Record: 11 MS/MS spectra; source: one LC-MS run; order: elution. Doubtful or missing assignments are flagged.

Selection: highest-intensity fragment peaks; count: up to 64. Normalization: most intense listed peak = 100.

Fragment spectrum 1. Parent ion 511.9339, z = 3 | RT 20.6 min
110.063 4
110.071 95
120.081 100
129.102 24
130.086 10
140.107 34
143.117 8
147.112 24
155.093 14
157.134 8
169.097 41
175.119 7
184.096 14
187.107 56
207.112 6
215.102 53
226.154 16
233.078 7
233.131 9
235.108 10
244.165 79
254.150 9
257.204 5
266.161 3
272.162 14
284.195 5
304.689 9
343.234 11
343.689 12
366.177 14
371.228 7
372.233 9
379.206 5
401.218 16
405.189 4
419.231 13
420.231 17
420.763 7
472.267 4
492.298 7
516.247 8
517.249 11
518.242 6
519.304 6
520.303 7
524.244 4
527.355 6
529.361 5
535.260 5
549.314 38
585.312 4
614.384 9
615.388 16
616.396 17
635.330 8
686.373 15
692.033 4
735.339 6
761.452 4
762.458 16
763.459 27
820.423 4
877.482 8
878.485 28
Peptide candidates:
#1 HK(+100.02)TGPNLHGLFGR | 99%
Intensity explained: 29%; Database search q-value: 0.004; Neutral mass: 1532.780 Da
Fragment ions: 110.071 is imm H, 120.081 is imm F, 175.119 is y1, 343.689 is y6²⁺, 366.177 is b2, 379.206 is y3, 492.298 is y4, 524.244 is b4, 549.314 is y5, 686.373 is y6, 735.339 is b6

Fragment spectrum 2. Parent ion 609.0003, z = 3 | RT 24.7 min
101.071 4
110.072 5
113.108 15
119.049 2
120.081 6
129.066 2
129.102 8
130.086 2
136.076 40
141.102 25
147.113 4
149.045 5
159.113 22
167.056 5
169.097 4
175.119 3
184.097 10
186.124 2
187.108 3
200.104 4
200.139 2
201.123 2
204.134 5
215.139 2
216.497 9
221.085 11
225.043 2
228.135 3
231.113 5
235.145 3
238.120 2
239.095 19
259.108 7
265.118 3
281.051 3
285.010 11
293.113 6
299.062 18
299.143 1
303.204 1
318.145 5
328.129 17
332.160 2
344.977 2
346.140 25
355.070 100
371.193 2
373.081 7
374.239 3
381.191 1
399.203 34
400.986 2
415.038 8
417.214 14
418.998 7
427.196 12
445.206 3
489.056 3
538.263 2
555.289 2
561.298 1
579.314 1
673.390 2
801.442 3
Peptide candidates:
#1 GAAQNIIPASTGAAK(+100.02)AVGK | 90%
Intensity explained: 9%; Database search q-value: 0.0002; Neutral mass: 1823.979 Da
Fragment ions: 101.071 is a2, 129.066 is b2, 129.102 is y1-H2O, 130.086 is y1-NH3, 147.113 is y1, 186.124 is y2-H2O, 187.108 is y2-NH3, 200.104 is b3, 204.134 is y2, 303.204 is y3, 374.239 is y4, 538.263 is b6-NH3, 555.289 is b6, 579.314 is y12²⁺, 673.390 is y6, 801.442 is y8

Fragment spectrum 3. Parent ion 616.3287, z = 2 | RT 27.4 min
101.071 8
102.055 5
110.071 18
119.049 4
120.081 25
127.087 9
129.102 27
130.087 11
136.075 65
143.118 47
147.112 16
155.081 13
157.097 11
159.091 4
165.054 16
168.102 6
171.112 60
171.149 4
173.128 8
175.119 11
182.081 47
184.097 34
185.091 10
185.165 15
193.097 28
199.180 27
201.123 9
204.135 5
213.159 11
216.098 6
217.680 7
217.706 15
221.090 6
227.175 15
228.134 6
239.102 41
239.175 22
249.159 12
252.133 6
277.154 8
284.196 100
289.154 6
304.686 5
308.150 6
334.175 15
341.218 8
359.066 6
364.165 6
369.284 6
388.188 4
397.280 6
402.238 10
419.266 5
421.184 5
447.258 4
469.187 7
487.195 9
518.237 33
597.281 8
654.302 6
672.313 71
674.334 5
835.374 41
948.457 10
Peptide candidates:
#1 GILLYGPPGC(+57.02)GK | 99%
Intensity explained: 62%; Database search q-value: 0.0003; Neutral mass: 1230.643 Da
Fragment ions: 127.087 is internal GP-CO, 129.102 is y1-H2O, 130.087 is y1-NH3, 136.075 is imm Y, 143.118 is a2, 147.112 is y1, 155.081 is internal GP, 171.112 is b2, 193.097 is internal YG-CO, 199.180 is internal IL-CO, 204.135 is y2, 221.090 is internal YG, 227.175 is internal IL, 249.159 is internal LY-CO, 252.133 is internal GPP, 277.154 is internal LY, 284.196 is b3, 308.150 is y6²⁺, 334.175 is internal LYG, 364.165 is y3, 369.284 is a4, 397.280 is b4, 421.184 is y4, 447.258 is internal LLYG, 469.187 is internal PPGC(+57.02)G, 518.237 is y5, 672.313 is y7, 835.374 is y8, 948.457 is y9

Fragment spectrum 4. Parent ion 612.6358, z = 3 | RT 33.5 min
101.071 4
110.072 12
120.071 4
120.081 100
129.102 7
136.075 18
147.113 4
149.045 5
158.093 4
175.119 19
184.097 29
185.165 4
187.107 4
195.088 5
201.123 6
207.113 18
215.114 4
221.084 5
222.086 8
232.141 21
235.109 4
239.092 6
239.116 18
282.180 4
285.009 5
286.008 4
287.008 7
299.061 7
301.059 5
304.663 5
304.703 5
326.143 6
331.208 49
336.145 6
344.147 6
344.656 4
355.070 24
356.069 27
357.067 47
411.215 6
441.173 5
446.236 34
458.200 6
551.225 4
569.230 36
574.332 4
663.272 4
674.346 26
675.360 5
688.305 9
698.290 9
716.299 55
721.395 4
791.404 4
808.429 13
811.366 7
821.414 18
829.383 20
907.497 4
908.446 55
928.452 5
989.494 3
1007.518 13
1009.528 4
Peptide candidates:
#1 THSDQFLVSFK(+100.02)DVGR | 99%
Intensity explained: 66%; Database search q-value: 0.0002; Neutral mass: 1834.886 Da
Fragment ions: 101.071 is imm Q, 110.072 is imm H, 120.081 is imm F, 158.093 is y1-NH3, 175.119 is y1, 187.107 is internal VS, 207.113 is internal SF-CO, 215.114 is y2-NH3, 232.141 is y2, 235.109 is internal SF, 239.116 is b2, 326.143 is b3, 331.208 is y3, 344.147 is internal K(+100.02)D, 411.215 is y6²⁺, 441.173 is b4, 446.236 is y4, 551.225 is b5-H2O, 569.230 is b5, 674.346 is y5, 688.305 is a6, 698.290 is b6-H2O, 716.299 is b6, 811.366 is b7-H2O, 821.414 is y6, 829.383 is b7, 908.446 is y7, 928.452 is b8, 1007.518 is y8

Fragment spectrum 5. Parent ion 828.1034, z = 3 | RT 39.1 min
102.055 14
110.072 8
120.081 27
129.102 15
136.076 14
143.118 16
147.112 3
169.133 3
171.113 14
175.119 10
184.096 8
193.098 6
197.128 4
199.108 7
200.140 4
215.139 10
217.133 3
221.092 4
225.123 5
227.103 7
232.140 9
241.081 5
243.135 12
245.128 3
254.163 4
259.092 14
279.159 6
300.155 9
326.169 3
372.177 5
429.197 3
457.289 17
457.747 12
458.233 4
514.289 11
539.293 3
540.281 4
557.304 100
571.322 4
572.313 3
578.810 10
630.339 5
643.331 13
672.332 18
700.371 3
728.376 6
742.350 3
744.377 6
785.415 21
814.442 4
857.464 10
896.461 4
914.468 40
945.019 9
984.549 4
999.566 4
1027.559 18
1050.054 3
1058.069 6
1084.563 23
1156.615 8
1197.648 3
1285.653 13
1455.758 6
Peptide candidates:
#1 RPFTQNLGLEELGIELDPK(+100.02)GR | 99%
Intensity explained: 67%; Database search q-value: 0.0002; Neutral mass: 2481.288 Da
Fragment ions: 102.055 is imm E, 120.081 is imm F, 143.118 is internal LG-CO, 171.113 is internal LG, 175.119 is y1, 215.139 is internal LE-CO, 217.133 is internal PF-CO, 225.123 is internal LE-H2O, 232.140 is y2, 241.081 is internal EE-H2O, 243.135 is internal LE, 245.128 is internal PF, 254.163 is b2, 259.092 is internal EE, 279.159 is y4²⁺, 300.155 is internal GLE, 326.169 is internal PK(+100.02), 372.177 is internal LEE, 429.197 is internal GLEE, 457.747 is b8²⁺, 514.289 is b9²⁺, 539.293 is y4-H2O, 540.281 is y4-NH3, 557.304 is y4, 578.810 is b10²⁺, 630.339 is b5, 643.331 is b11²⁺, 672.332 is y5, 744.377 is b6, 785.415 is y6, 857.464 is b7, 1084.563 is y9, 1156.615 is b10, 1197.648 is y10, 1285.653 is b11, 1455.758 is b13

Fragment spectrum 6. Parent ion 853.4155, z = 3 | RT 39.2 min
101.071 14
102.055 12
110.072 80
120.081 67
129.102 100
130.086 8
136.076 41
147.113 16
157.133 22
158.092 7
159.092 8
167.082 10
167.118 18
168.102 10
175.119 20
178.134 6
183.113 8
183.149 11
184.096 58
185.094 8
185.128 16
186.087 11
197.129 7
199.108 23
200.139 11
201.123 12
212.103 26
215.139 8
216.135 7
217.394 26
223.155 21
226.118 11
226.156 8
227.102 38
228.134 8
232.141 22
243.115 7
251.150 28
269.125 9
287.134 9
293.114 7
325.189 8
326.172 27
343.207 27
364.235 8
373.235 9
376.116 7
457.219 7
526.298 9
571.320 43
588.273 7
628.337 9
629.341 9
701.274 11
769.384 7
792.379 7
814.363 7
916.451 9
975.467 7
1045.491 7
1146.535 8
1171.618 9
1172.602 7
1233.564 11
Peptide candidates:
#1 LAPEVMEDLVK(+100.02)STEFNEHELK | 90%
Intensity explained: 38%; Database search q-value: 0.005; Neutral mass: 2557.225 Da
Fragment ions: 102.055 is imm E, 110.072 is imm H, 120.081 is imm F, 129.102 is y1-H2O, 130.086 is y1-NH3, 147.113 is y1, 157.133 is a2, 167.118 is b2-H2O, 185.128 is b2, 326.172 is internal PEV, 376.116 is internal MED, 526.298 is y4, 769.384 is y6, 916.451 is y7, 1045.491 is y8, 1146.535 is y9, 1233.564 is y10

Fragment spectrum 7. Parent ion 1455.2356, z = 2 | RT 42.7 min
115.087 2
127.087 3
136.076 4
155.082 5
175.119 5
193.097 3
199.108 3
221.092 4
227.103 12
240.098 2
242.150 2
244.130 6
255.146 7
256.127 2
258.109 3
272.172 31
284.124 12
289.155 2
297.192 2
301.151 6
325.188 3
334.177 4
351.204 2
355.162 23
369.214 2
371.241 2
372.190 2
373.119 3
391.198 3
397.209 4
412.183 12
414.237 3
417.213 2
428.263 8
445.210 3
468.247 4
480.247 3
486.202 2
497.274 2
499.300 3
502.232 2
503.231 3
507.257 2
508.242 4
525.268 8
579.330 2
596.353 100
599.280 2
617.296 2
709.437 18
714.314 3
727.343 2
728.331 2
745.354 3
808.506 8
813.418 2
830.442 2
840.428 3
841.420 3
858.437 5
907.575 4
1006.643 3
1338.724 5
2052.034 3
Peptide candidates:
#1 GYLGPEQLPDC(+57.02)LK(+100.02)GC(+57.02)DVVVIPAGVPR | 99%
Intensity explained: 85%; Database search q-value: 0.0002; Neutral mass: 2908.457 Da
Fragment ions: 127.087 is internal GP-CO, 136.076 is imm Y, 155.082 is internal GP, 175.119 is y1, 193.097 is a2, 199.108 is internal PE-CO, 221.092 is b2, 227.103 is internal PE, 240.098 is internal EQ-H2O, 242.150 is internal QL, 255.146 is y2-NH3, 258.109 is internal EQ, 272.172 is y2, 284.124 is internal GPE, 325.188 is internal PAGV, 334.177 is b3, 355.162 is internal PEQ, 371.241 is y3, 373.119 is internal PDC(+57.02), 391.198 is b4, 397.209 is internal LGPE, 412.183 is internal GPEQ, 428.263 is y4, 468.247 is internal PEQL, 486.202 is internal LPDC(+57.02), 499.300 is y5, 502.232 is internal C(+57.02)LK(+100.02), 579.330 is y6-NH3, 596.353 is y6, 599.280 is b6-H2O, 617.296 is b6, 709.437 is y7, 714.314 is internal PDC(+57.02)LK(+100.02), 727.343 is b7-H2O, 728.331 is b7-NH3, 745.354 is b7, 808.506 is y8, 830.442 is a8, 840.428 is b8-H2O, 858.437 is b8, 907.575 is y9, 1006.643 is y10, 1338.724 is y13, 2052.034 is y18

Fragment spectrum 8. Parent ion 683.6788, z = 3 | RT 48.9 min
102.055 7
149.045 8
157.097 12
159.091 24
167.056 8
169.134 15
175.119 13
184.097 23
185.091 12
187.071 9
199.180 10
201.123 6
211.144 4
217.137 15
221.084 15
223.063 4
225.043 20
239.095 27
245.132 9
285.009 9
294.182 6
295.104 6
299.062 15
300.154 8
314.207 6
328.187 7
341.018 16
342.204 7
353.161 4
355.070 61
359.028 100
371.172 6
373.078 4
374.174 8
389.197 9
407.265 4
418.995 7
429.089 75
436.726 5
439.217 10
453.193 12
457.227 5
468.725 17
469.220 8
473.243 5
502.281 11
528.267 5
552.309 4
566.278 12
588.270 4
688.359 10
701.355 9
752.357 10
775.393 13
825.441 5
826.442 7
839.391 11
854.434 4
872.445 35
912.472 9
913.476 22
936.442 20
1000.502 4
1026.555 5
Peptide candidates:
#1 LMEVK(+100.02)LGELPSWIMM(+15.99)R | 55%
#2 LMEVK(+100.02)LGELPSWIM(+15.99)MR | 45%
Same sequence; the site is what is uncertain.
Neutral mass: 2048.015 Da
Fragment ions, taking the likeliest candidate: 102.055 is imm E, 159.091 is imm W, 175.119 is y1, 217.137 is a2, 245.132 is b2, 300.154 is internal LGE, 353.161 is internal PSW-H2O, 371.172 is internal PSW, 374.174 is b3, 389.197 is y3-CH4SO, 436.726 is y7-CH4SO²⁺, 439.217 is internal EVK(+100.02)-H2O, 453.193 is y3, 457.227 is internal EVK(+100.02), 468.725 is y7²⁺, 473.243 is b4, 502.281 is y4-CH4SO, 528.267 is internal K(+100.02)LGE, 566.278 is y4, 588.270 is internal MEVK(+100.02), 688.359 is y5-CH4SO, 701.355 is b5, 752.357 is y5, 775.393 is y6-CH4SO, 839.391 is y6, 854.434 is b7-NH3, 872.445 is y7-CH4SO, 936.442 is y7, 1000.502 is b8

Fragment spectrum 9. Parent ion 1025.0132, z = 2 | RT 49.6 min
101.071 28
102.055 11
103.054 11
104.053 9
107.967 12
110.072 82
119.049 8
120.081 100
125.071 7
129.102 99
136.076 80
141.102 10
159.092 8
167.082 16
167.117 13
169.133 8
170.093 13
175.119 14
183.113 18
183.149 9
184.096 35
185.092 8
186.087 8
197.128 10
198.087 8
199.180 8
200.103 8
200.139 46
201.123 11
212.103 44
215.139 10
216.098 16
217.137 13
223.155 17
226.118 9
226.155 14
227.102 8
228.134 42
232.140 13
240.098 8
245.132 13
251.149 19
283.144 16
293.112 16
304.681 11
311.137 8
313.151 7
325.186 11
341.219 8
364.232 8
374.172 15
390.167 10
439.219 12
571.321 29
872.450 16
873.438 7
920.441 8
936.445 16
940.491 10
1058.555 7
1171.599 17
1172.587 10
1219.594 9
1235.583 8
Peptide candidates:
#1 LMEVK(+100.02)LGELPSWIM(+15.99)MR | 50%
#2 LMEVK(+100.02)LGELPSWIMM(+15.99)R | 35%
Same sequence; the site is what is uncertain.
Neutral mass: 2048.012 Da
Fragment ions, taking the likeliest candidate: 102.055 is imm E, 104.053 is imm M, 159.092 is imm W, 175.119 is y1, 217.137 is a2, 245.132 is b2, 374.172 is b3, 872.450 is b14²⁺, 936.445 is y7, 1171.599 is y10-CH4SO, 1235.583 is y10

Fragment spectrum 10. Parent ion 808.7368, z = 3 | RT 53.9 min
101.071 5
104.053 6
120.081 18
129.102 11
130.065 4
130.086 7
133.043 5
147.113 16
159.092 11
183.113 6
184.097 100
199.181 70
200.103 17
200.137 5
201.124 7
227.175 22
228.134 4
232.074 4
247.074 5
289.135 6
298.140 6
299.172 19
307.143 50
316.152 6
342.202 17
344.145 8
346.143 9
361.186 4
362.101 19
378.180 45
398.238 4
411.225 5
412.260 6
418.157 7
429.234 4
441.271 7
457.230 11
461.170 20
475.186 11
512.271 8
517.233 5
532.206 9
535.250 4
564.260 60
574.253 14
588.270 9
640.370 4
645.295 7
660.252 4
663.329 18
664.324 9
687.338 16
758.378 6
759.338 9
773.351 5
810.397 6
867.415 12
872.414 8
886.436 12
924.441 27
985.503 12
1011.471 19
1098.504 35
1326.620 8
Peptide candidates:
#1 LIDDMVAQVLK(+100.02)SSGGFVWAC(+57.02)K | 99%
Intensity explained: 76%; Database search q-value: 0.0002; Neutral mass: 2423.189 Da
Fragment ions: 101.071 is imm Q, 104.053 is imm M, 120.081 is imm F, 129.102 is y1-H2O, 130.086 is y1-NH3, 133.043 is imm C(cam), 147.113 is y1, 159.092 is imm W, 199.181 is a2, 200.103 is internal AQ, 227.175 is b2, 228.134 is internal QV, 232.074 is internal AC(+57.02), 247.074 is internal DM, 289.135 is y2-H2O, 298.140 is internal K(+100.02)S-H2O, 299.172 is internal VAQ, 307.143 is y2, 316.152 is internal K(+100.02)S, 342.202 is b3, 344.145 is internal IDD, 346.143 is internal DMV, 361.186 is internal GGFV, 362.101 is internal DDM, 378.180 is y3, 398.238 is internal VAQV, 418.157 is internal WAC(+57.02), 429.234 is a4, 441.271 is internal VLK(+100.02), 457.230 is b4, 461.170 is internal DDMV, 475.186 is internal IDDM, 564.260 is y4, 588.270 is b5, 663.329 is y5, 687.338 is b6, 758.378 is b7, 810.397 is y6, 867.415 is y7, 886.436 is b8, 924.441 is y8, 985.503 is b9, 1011.471 is y9, 1098.504 is y10, 1326.620 is y11

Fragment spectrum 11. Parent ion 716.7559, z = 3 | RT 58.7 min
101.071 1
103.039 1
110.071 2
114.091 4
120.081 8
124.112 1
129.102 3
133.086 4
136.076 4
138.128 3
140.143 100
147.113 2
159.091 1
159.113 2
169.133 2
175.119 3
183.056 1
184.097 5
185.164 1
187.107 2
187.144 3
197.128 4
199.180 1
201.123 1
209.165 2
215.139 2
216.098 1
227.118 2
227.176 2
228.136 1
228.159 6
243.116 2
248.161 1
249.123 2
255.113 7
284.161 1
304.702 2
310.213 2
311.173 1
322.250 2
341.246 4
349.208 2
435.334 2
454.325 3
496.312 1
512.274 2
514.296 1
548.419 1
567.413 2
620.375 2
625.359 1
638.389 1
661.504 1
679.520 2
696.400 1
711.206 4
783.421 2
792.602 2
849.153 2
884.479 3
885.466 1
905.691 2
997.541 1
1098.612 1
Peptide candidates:
#1 VSPVIINTIITITSALYTTK | 90%
Intensity explained: 13%; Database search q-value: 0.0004; Neutral mass: 2147.246 Da
Fragment ions: 129.102 is y1-H2O, 136.076 is imm Y, 147.113 is y1, 159.113 is a2, 187.107 is b2, 248.161 is y2, 284.161 is b3, 349.208 is y3, 496.312 is b5, 512.274 is y4, 625.359 is y5, 696.400 is y6, 783.421 is y7, 884.479 is y8, 997.541 is y9, 1098.612 is y10

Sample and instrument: The sample derives from Mus musculus. The study asks how lysine succinylation of brain proteins changes after intracerebral hemorrhage in mice. Hemorrhage was induced by collagenase injection into the left striatum, with saline-injected sham controls. Brain tissue was taken 3 days later for label-free quantitative succinylproteomics, with three biological replicates per group. Recorded for this sample: strain: C57BL/6; material: brain tissue; treatment: sham (saline injection); time: 3 days after surgery; extract: succinyllysine-enriched peptides. The proteins had been digested by trypsin. Acquisition details: instrument Q Exactive HF, fragmentation HCD.